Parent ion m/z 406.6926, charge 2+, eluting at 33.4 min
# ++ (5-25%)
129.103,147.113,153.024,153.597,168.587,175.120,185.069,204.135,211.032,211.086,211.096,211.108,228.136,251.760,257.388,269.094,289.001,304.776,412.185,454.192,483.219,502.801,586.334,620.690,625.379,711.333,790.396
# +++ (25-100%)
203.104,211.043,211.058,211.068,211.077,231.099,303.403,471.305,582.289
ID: TEVAGEGK and a sodium ion in place of a proton (+21.982 Da), position not fixed by the fragments
How sure: 0.90
Species: Drosophila melanogaster | Observed mass: 811.371 Da
Peaks accounted for: 129.103 = y1-H2O, 147.113 = y1, 203.104 = a2, 204.135 = y2, 228.136 = internal VAG, 231.099 = b2, 412.185 = y4, 483.219 = y5, 582.289 = y6, 711.333 = y7

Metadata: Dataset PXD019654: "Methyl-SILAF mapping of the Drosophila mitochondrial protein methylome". Taxon: Drosophila melanogaster. Proteins were cut into peptides with trypsin. Fragmented by HCD.